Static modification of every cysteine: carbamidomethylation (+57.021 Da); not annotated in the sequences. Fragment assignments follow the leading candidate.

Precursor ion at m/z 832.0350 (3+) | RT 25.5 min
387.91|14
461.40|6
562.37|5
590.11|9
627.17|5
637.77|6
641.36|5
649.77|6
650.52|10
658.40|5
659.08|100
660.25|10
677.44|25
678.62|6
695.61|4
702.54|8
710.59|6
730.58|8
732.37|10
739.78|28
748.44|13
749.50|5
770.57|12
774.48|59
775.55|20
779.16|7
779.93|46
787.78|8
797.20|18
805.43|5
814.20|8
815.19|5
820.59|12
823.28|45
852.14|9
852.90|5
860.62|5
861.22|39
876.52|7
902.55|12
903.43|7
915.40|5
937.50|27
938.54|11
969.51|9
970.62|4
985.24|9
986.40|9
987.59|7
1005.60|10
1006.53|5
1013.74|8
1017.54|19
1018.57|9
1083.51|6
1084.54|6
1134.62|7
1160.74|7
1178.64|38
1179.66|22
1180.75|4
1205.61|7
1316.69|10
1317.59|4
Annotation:
876.52  y8
1005.60  y9 +E
739.78  y14++
797.20  y15++ +D
902.55  b9
1017.54  b10 +D
860.62  b17++
1160.74  b23++
730.58  y14-H2O++
903.43  b9 iso1
1006.53  y9 iso1
1018.57  b10 iso1
Ranking:
  ATLESPGMDDQAGDTETEALQ[Deamidated]SAR, 15%
  ATLESPGMDDQ[Deamidated]AGDTETEALQSAR, 10%
  other, 75%
Precursor neutral mass: 2493.083 Da

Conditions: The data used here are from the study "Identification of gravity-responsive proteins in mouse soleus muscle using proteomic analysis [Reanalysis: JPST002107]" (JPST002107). Sample: Mus musculus. Protease: trypsin. Instrument: LTQ Orbitrap Elite; fragmentation: CID. Expect fragment mass errors of up to 0.5 m/z.